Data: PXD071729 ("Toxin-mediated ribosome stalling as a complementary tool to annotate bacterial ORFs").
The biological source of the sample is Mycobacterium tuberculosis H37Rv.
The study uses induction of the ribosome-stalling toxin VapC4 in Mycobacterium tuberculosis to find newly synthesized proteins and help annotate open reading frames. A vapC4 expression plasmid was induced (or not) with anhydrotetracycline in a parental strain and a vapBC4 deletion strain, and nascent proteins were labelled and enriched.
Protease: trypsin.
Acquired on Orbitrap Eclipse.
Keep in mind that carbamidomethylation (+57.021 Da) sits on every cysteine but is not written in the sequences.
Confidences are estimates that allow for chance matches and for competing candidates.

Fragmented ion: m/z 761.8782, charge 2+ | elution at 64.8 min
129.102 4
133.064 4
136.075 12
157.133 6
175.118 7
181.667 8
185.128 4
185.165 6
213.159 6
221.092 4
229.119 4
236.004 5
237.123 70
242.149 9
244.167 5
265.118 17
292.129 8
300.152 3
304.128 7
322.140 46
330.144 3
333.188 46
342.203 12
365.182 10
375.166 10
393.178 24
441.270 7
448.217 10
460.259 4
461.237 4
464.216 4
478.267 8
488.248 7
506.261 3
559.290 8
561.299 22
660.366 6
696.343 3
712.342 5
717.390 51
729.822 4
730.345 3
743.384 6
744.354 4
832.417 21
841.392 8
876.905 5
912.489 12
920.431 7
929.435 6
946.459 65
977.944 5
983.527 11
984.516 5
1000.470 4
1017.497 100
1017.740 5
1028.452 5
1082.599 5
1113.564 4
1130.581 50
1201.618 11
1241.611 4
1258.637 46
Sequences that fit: {"TYGALANDGVIDGTR": "very strong"}
Modified residues: none
Mass error: -0.3 ppm
Share of listed intensity explained: 81%
Bond coverage: 12 of 14
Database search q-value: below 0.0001
Neutral mass: 1521.742 Da
Order taken from the database: T1-Y2, G13-T14
Fragment assignments: 1017.497: y10; 237.123: a2; 946.459: y9; 717.390: y7; 1130.581: y11; 1258.637: y13; 322.140: b3; 333.188: y3; 393.178: b4; 561.299: y5; 832.417: y8; 265.118: b2; 136.075: immonium Y; 1201.618: y12; 448.217: y4; 375.166: b4-18; 365.182: a4; 242.149: internal GAL; 292.129: internal YGA; 478.267: a5; 559.290: b6-18; 175.118: y1; 304.128: b3-18; 488.248: b5-18; 660.366: y6; 929.435: y9-17; 157.133: internal AL-28; 229.119: internal ID; 1000.470: y10-17; 221.092: internal YG; 185.128: internal AL; 1113.564: y11-17; 1241.611: y13-17; 506.261: b5
Probable second peptide in the scan: IVEVVAGGAAANAGVPK (2+), giving 213.159: b2; 244.167: y2; 342.203: b3; 441.270: b4; 912.489: y11; 983.527: y12; 1082.599: y13